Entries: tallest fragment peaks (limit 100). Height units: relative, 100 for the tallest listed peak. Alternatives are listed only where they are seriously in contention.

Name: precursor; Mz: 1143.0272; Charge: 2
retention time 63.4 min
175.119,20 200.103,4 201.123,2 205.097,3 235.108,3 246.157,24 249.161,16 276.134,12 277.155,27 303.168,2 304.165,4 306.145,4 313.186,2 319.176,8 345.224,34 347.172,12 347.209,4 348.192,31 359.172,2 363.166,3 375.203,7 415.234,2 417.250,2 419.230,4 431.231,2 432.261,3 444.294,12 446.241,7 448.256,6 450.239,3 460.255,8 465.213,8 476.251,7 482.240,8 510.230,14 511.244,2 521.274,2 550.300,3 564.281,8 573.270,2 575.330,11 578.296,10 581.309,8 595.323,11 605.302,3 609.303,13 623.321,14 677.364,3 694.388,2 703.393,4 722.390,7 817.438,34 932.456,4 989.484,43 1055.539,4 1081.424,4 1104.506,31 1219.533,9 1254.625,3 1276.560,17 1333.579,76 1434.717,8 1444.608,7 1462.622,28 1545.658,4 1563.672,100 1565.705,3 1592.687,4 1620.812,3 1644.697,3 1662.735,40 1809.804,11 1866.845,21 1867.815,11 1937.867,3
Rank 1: IYAAGFVTEGGDN(deam)GDNQMVVAR (99%)
Modifications: deamidation on N13; Molecular formula: C97H149N27O35S; Theoretical neutral mass: 2284.0430 Da; Cleavages seen: 20 of 21; From protein: Conserved domain protein (MXAN_5024, Q1D2E4); Position in protein: 422-443; Species: Myxococcus xanthus; Neutral mass: 2284.040 Da
Explained peaks: 175.12: y1; 200.10: int AAG; 201.12: int VT; 205.10: int GF; 235.11: int YA; 246.16: y2; 249.16: a2; 276.13: int AGF; 277.16: b2; 304.17: int GFV; 306.15: int YAA; 345.22: y3; 347.17: int AAGF; 348.19: b3; 359.17: int QMV; 363.17: int YAAG; 375.20: int AGFV; 419.23: b4; 444.29: y4; 448.26: a5; 476.25: b5; 575.33: y5; 595.32: a6; 605.30: b6-H2O; 623.32: b6; 694.39: a7; 703.39: y6; 722.39: b7; 817.44: y7; 932.46: y8; 989.48: y9; 1104.51: y10; 1219.53: y11; 1276.56: y12; 1333.58: y13; 1444.61: y14-H2O; 1462.62: y14; 1545.66: y15-H2O; 1563.67: y15; 1662.74: y16; 1809.80: y17; 1866.85: y18; 1937.87: y19

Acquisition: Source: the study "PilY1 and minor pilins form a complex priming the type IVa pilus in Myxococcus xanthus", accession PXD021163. The sample material stems from Myxococcus xanthus DK 1622. Peptides were produced with trypsin as the protease. Acquisition instrument: Q Exactive.